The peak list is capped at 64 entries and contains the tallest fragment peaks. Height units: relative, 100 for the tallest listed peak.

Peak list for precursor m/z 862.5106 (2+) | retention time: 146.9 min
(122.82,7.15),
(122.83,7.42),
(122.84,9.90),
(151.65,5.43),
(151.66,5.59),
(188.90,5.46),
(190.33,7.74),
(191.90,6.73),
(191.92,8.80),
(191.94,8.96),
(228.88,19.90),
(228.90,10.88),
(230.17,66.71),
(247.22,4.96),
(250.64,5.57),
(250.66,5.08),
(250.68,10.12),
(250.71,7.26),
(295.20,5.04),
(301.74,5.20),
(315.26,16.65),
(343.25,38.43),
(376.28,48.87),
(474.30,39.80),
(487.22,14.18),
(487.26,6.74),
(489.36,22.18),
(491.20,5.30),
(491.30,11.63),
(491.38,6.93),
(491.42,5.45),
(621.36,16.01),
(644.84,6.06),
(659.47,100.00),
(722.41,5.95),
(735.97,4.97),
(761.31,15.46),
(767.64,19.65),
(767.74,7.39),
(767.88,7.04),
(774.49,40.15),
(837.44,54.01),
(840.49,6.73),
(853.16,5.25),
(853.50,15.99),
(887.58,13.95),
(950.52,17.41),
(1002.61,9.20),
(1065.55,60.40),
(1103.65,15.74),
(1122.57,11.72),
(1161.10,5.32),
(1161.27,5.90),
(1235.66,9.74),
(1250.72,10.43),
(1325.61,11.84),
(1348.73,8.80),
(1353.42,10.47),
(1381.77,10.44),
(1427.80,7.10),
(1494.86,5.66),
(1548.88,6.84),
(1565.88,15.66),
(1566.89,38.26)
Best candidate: (+229.16)-LMFTDIN(+0.98)GIIK(+229.16) (prob. 99%)
Formula: C74[13C]8H136N14[15N]2O21S
Precursor mass error: +4.1 ppm
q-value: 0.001
Source protein: Glutamine synthetase (glnA, Q9RDW7)
Organism: Lacticaseibacillus rhamnosus
Measured neutral mass: 1723.007 Da
Peak labels: y4 (659.47); intact tag (230.17); b7 (1065.55); b5 (837.44); y1 (376.28); y5 (774.49); b2 (474.30); b1 (343.25); y2 (489.36); b6 (950.52); a1 (315.26); b3 (621.36); precursor-H2O^2 (853.50); y8 (1103.65); y6 (887.58); b8 (1122.57); y10 (1381.77); y9 (1250.72); b9 (1235.66); y7 (1002.61); b10 (1348.73); b4 (722.41)

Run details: The sample under study is from Lacticaseibacillus rhamnosus. Conditions of this sample: strain: BS-Pro-8 (KCTC 15876BP); material: bacterial vesicles (extracellular vesicles and cell-derived vesicles, pooled); method: TMT 6-plex, nano-LC C18, Orbitrap Exploris 480; tmt channels: extracellular vesicles and cell-derived vesicles. Protease: trypsin. Peptide fragmentation: HCD.